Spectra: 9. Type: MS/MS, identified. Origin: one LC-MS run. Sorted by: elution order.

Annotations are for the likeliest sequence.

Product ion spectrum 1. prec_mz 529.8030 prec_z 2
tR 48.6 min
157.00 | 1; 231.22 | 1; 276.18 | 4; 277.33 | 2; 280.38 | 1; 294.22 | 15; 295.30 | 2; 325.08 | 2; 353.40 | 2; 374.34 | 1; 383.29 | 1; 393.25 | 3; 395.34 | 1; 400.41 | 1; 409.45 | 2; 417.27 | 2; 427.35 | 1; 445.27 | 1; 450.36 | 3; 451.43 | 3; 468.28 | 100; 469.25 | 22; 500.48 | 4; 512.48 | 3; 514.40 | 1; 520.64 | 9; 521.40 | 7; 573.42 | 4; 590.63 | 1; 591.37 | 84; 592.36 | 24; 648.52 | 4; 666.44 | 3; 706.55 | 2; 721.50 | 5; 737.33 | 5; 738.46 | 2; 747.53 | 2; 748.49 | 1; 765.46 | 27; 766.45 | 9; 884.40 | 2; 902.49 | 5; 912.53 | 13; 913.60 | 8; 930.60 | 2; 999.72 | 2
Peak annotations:
| m/z | ion |
|---|---|
| 276.18 | y2-H2O |
| 294.22 | y2 |
| 393.25 | y3 |
| 450.36 | b4-H2O |
| 468.28 | b4 |
| 469.25 | b4+i |
| 520.64 | prec-H2O(2+) |
| 573.42 | y5-H2O |
| 591.37 | y5 |
| 592.36 | y5+i |
| 666.44 | b6 |
| 765.46 | b7 |
| 766.45 | b7+i |
| 902.49 | y8 |
| 912.53 | b8 |
| 913.60 | b8+i |
Leading candidate: RPVDPTVFK, 99%

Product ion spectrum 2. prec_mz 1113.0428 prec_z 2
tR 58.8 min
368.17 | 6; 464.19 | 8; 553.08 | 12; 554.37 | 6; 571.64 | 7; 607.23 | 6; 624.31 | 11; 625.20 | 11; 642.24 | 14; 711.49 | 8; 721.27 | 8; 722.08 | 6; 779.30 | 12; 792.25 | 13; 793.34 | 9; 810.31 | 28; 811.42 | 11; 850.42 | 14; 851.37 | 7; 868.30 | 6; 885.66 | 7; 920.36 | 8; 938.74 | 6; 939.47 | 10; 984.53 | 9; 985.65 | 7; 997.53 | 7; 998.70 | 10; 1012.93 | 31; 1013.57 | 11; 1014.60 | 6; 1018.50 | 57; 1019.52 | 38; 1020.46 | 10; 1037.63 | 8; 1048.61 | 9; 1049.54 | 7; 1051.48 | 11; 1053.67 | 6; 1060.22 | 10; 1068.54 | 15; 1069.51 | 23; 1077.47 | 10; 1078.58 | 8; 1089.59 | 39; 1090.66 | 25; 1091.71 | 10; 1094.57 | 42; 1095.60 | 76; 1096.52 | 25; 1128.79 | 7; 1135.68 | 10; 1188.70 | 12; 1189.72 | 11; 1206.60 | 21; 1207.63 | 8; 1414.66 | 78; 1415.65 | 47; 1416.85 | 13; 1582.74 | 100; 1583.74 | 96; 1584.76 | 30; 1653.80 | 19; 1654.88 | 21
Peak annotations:
| m/z | ion |
|---|---|
| 368.17 | b4-H2O |
| 464.19 | y4 |
| 553.08 | b6-H2O |
| 554.37 | b6-NH3 |
| 624.31 | b7-H2O |
| 642.24 | b7 |
| 721.27 | b8-H2O |
| 779.30 | y7 |
| 792.25 | b9-H2O |
| 810.31 | b9 |
| 811.42 | b9+i |
| 850.42 | y8 |
| 851.37 | y8+i |
| 1012.93 | y21(2+) |
| 1018.50 | y10 |
| 1019.52 | y10+i |
| 1077.47 | y22(2+) |
| 1089.59 | y11 |
| 1090.66 | y11+i |
| 1188.70 | y12 |
| 1189.72 | y12+i |
| 1206.60 | b13 |
| 1207.63 | b13+i |
| 1414.66 | y14 |
| 1415.65 | y14+i |
| 1582.74 | y16 |
| 1583.74 | y16+i |
| 1653.80 | y17 |
| 1654.88 | y17+i |
Leading candidate: AEGQGQAPAPEVAPAASVEMTGR via the M+1 peak, 90%

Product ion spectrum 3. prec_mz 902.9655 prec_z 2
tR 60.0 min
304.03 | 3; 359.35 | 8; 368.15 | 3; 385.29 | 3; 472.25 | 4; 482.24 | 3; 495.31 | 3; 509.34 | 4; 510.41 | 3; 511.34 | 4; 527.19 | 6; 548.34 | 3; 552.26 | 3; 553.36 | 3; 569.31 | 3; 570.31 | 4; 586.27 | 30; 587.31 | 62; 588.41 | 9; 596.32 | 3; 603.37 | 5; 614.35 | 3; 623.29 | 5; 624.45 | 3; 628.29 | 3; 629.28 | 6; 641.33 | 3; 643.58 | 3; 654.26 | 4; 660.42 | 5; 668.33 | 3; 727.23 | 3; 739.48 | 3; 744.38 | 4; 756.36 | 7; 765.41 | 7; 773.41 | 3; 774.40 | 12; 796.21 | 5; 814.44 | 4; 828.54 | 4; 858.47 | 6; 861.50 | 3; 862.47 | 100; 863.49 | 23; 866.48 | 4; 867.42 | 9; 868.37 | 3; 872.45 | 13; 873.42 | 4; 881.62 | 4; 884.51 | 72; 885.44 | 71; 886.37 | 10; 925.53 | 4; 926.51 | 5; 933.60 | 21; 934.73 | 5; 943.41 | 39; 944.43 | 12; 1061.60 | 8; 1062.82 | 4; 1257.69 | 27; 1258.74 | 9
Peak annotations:
| m/z | ion |
|---|---|
| 304.03 | a3 |
| 368.15 | y3-NH3 |
| 385.29 | y3 |
| 482.24 | y4 |
| 553.36 | y5 |
| 586.27 | b6-NH3 |
| 603.37 | b6 |
| 668.33 | y6 |
| 765.41 | y7 |
| 862.47 | y8 |
| 863.49 | y8+i |
| 925.53 | b9-H2O |
| 926.51 | b9-NH3 |
| 943.41 | b9 |
| 944.43 | b9+i |
Leading candidate: M(+15.99)SPSSPNIIPPDAPLPR, 90%

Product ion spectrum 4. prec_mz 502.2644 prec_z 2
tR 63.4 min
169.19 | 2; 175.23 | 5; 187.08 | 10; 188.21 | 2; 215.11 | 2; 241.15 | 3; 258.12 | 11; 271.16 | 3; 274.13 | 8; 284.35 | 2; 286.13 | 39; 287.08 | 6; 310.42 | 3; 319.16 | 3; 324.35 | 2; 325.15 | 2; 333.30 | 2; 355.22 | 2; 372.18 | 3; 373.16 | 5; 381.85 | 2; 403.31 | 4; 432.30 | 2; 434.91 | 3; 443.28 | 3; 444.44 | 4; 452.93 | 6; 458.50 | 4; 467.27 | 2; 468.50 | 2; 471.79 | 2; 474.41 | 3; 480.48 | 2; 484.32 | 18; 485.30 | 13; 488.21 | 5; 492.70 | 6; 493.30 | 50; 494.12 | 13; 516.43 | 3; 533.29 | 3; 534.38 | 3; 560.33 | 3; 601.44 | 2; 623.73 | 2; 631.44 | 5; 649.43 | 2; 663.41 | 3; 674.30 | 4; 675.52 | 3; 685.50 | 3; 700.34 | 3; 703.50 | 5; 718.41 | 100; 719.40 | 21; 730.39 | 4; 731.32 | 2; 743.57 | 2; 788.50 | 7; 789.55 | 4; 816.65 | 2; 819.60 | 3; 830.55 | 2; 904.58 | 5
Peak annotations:
| m/z | ion |
|---|---|
| 175.23 | y1 |
| 258.12 | a2 |
| 274.13 | y2 |
| 286.13 | b2 |
| 355.22 | b3-H2O |
| 373.16 | b3 |
| 403.31 | y3 |
| 488.21 | b4 |
| 493.30 | prec-H2O(2+) |
| 516.43 | y4 |
| 601.44 | b5 |
| 631.44 | y5 |
| 700.34 | y6-H2O |
| 718.41 | y6 |
| 719.40 | y6+i |
| 730.39 | b6 |
| 731.32 | b6+i |
| 904.58 | y7 |
Leading candidate: VWSDLEVR, 99%

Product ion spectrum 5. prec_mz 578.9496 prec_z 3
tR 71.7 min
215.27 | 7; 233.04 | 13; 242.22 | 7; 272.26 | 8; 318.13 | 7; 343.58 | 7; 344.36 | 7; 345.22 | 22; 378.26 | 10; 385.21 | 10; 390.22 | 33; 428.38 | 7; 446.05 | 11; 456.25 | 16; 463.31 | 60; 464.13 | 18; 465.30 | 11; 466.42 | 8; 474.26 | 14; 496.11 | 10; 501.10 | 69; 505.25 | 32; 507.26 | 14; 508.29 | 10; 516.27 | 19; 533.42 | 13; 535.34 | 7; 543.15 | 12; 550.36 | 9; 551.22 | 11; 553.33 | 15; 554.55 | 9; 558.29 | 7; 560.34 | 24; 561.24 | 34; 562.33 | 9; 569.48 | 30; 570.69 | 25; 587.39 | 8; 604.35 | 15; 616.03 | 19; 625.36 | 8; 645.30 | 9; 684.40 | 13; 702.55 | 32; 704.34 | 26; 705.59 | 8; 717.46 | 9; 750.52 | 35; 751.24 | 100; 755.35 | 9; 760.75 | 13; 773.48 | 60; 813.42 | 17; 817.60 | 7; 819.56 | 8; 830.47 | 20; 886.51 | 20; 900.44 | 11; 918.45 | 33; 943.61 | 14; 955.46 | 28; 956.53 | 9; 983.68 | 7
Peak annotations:
| m/z | ion |
|---|---|
| 390.22 | y4 |
| 505.25 | y5 |
| 507.26 | b9-H2O(2+) or y10-H2O(2+) |
| 558.29 | y6-H2O |
| 587.39 | y11-H2O(2+) |
| 616.03 | b11(2+) |
| 704.34 | y7 or b6 |
| 760.75 | y14(2+) |
| 900.44 | b8-H2O |
| 918.45 | b8 |
Leading candidate: TLTLDC(+57.02)DVLQADGGTR, 90%

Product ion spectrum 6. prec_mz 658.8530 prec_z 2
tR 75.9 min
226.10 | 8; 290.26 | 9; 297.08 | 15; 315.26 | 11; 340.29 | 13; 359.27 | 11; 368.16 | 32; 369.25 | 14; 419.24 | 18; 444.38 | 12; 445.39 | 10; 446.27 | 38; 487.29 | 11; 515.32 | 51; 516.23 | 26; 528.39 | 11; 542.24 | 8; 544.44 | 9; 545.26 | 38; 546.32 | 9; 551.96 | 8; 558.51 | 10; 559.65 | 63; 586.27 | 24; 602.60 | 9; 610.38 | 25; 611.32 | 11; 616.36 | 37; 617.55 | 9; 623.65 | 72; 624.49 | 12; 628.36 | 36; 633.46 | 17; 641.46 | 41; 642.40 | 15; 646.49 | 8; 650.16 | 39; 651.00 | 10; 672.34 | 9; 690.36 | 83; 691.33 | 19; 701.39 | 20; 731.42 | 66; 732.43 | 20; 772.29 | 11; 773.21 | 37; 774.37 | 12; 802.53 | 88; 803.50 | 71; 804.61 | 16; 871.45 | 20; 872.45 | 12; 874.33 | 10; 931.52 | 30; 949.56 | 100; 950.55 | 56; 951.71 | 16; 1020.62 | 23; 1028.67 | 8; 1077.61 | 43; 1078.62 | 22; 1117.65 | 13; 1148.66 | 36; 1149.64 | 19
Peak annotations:
| m/z | ion |
|---|---|
| 297.08 | b4 |
| 340.29 | a5 |
| 359.27 | y3 |
| 368.16 | b5 |
| 446.27 | y4 |
| 487.29 | a6 |
| 515.32 | b6 |
| 545.26 | y5 |
| 546.32 | y5+i |
| 586.27 | b7 |
| 616.36 | y6 |
| 617.55 | y6+i |
| 623.65 | y13(2+) |
| 650.16 | prec-H2O(2+) |
| 701.39 | b8 |
| 731.42 | y7 |
| 732.43 | y7+i |
| 772.29 | b9 |
| 802.53 | y8 |
| 871.45 | b10 |
| 872.45 | b10+i |
| 949.56 | y9 |
| 950.55 | y9+i |
| 1020.62 | y10 |
| 1077.61 | y11 |
| 1078.62 | y11+i |
| 1148.66 | y12 |
| 1149.64 | y12+i |
Leading candidate: APAGAFADAVSAIR, 99%

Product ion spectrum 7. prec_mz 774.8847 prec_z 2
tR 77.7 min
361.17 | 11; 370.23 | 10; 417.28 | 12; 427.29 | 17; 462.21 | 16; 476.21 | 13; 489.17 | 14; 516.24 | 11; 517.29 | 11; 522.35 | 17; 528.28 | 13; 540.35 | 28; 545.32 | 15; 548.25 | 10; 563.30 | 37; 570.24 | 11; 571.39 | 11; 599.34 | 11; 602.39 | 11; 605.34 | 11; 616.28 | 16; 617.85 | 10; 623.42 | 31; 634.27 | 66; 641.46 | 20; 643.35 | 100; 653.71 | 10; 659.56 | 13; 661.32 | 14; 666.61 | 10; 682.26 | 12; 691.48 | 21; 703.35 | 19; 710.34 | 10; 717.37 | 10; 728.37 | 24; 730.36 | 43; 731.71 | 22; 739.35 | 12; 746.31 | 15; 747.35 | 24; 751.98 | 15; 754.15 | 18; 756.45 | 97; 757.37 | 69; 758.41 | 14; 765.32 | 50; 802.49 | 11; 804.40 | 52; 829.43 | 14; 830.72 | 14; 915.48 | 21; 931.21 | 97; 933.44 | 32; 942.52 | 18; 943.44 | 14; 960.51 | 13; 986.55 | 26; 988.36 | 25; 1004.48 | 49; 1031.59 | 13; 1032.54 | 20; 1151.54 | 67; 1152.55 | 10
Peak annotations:
| m/z | ion |
|---|---|
| 361.17 | y3 |
| 370.23 | a4 |
| 476.21 | y4 |
| 528.28 | b5-NH3 |
| 545.32 | b5 |
| 563.30 | y5 |
| 599.34 | b6-NH3 |
| 616.28 | b6 or y6-H2O |
| 634.27 | y6 |
| 728.37 | b7-NH3 |
| 730.36 | y7-NH3 |
| 747.35 | y7 |
| 802.49 | b8 |
| 804.40 | y8 |
| 915.48 | b9 |
| 933.44 | y9 |
| 986.55 | b10 |
| 1004.48 | y10 |
| 1151.54 | y11 |
| 1152.55 | y11+i |
Leading candidate: LGNIFAEGLASDGER, 99%

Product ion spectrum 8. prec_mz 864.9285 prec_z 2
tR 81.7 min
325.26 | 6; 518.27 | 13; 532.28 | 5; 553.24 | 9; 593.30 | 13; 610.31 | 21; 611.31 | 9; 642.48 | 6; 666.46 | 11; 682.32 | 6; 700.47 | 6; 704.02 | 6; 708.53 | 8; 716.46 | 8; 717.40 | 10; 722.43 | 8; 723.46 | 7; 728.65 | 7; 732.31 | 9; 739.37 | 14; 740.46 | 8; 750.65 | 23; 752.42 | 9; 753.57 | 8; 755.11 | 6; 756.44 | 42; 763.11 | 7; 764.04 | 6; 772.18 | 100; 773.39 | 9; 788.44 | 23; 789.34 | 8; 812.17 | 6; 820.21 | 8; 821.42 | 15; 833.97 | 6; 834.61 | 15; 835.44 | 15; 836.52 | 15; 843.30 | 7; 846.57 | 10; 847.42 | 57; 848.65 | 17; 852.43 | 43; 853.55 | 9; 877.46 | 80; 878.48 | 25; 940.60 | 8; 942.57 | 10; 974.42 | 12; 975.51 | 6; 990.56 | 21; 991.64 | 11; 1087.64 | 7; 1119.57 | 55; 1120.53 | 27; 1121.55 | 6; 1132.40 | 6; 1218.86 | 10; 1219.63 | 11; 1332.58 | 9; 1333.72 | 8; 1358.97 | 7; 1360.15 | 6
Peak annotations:
| m/z | ion |
|---|---|
| 518.27 | y5 |
| 593.30 | b6-NH3 |
| 610.31 | b6 |
| 611.31 | b6+i |
| 722.43 | b7-NH3 |
| 739.37 | b7 |
| 740.46 | b7+i |
| 772.18 | y14(2+) |
| 852.43 | b8 |
| 853.55 | b8+i |
| 877.46 | y8 |
| 878.48 | y8+i |
| 990.56 | y9 |
| 991.64 | y9+i |
| 1119.57 | y10 |
| 1120.53 | y10+i |
| 1332.58 | y12 |
| 1333.72 | y12+i |
Leading candidate: GEPLNVELPFDANTGR, 99%

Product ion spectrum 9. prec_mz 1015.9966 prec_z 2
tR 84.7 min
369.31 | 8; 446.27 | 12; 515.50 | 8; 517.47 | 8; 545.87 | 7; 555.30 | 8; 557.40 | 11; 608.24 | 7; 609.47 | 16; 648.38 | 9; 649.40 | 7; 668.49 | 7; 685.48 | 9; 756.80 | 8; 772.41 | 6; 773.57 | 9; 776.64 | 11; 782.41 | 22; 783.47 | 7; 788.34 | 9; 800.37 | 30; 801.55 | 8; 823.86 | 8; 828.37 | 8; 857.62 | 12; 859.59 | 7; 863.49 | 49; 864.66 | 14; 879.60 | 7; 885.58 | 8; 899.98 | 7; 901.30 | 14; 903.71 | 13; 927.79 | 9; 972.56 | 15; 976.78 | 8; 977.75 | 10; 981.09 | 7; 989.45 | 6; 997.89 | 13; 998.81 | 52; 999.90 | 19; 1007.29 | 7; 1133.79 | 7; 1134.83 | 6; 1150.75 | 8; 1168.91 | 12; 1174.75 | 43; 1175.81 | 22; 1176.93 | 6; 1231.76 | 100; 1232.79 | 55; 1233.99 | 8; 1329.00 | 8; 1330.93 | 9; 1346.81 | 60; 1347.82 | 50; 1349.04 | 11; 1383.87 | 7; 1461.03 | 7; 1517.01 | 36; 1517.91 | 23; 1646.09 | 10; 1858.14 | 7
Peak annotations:
| m/z | ion |
|---|---|
| 369.31 | b4-NH3 |
| 446.27 | y4 |
| 515.50 | b5 |
| 517.47 | y5 |
| 555.30 | b6-NH3 |
| 648.38 | y6 |
| 668.49 | b7-NH3 |
| 685.48 | b7 |
| 772.41 | a8 |
| 776.64 | y7 |
| 782.41 | b8-H2O |
| 800.37 | b8 |
| 801.55 | b8+i |
| 823.86 | y16(2+) |
| 857.62 | b9 |
| 863.49 | y8 |
| 864.66 | y8+i |
| 885.58 | y18-H2O(2+) |
| 976.78 | y9 |
| 1007.29 | prec-H2O(2+) |
| 1150.75 | b12-H2O |
| 1168.91 | b12 |
| 1174.75 | y11 |
| 1175.81 | y11+i |
| 1231.76 | y12 |
| 1232.79 | y12+i |
| 1346.81 | y13 |
| 1347.82 | y13+i |
| 1383.87 | b14 |
| 1517.01 | y15 |
| 1517.91 | y15+i |
| 1646.09 | y16 |
Leading candidate: QDAAEGLDGPTLSQMASLAR, 99%

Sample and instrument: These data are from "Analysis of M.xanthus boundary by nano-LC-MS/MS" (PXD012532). The sample was prepared from Myxococcus xanthus DK 1622. Colony cells at interaction zone scraped from CTT agar, sonicated in PBS, reduced/alkylated, filter desalted, trypsin in-solution digest, ZipTip C18; nano-LC C18 (Reprosil) 120 min gradient, LTQ Orbitrap Velos Pro, DDA top10 CID. Recorded for this sample: strain: DK1622; material: colony cells from interaction zone; medium: CTT agar (1.5%); pairing: wild type with wild type (non-boundary); genotype: wild type. enzyme=trypsin. Data were collected with CID fragmentation on LTQ Orbitrap Velos. The fragment scans are low resolution (about ±0.5 m/z).